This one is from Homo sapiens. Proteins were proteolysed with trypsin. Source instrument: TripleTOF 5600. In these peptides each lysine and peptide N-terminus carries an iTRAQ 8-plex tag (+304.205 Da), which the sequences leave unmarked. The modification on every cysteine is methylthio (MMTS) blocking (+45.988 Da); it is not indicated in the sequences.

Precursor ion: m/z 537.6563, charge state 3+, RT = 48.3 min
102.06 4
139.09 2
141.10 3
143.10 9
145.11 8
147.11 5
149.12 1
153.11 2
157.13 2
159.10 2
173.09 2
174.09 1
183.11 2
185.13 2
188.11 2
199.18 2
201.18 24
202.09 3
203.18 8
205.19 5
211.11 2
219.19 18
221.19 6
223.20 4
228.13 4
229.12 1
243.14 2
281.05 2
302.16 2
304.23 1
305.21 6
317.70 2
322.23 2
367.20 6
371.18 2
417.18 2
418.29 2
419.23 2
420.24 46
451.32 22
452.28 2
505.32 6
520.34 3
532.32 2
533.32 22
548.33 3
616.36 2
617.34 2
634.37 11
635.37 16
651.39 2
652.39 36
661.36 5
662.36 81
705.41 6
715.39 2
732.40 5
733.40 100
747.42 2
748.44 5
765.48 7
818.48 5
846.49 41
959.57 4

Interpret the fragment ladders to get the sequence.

The precursor m/z of 537.6563 at charge 3+ translates to a neutral mass of 1609.947 Da.

Series: y; read from: C-terminus; start: water plus a proton (19.018):
y1 451.32: +432.30 = K(+304.21)
y3 652.39: +201.07 = a gap (could be N + S, in either order)
y4 765.48: +113.09 = L/I
The gap from the last y ion to the whole peptide (MH+) is 845.47, which corresponds to a gap (residues unknown)

With a proton (1.007) as the starting point, the b ladder from the N-terminus reads:
b1 420.24: +419.23 = D with the terminal +304.21
b2 533.32: +113.08 = L/I
b3 662.36: +129.04 = E
b4 733.40: +71.04 = A
b5 846.49: +113.09 = L/I
b6 959.57: +113.08 = L/I
Last b ion to MH+ minus water: 633.37 = a gap (residues unknown)

These singly charged ions give only part of the sequence: DLEALL[gap 201.07]K. L = Leu or Ile.

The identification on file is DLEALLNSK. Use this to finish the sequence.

- NS: calculated 201.075, observed 201.07
The peptide's calculated mass is 1609.950 Da.

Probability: 99%
Peaks accounted for: 102.06: E immonium; 157.13: internal AL-CO; 185.13: internal AL; 228.13: internal LN; 305.21: cleaved tag; 420.24: b1; 451.32: y1; 505.32: a2; 520.34: y2-H2O; 533.32: b2; 634.37: a3; 635.37: y3-NH3; 652.39: y3; 662.36: b3; 705.41: a4; 715.39: b4-H2O; 733.40: b4; 748.44: y4-NH3; 765.48: y4; 846.49: b5; 959.57: b6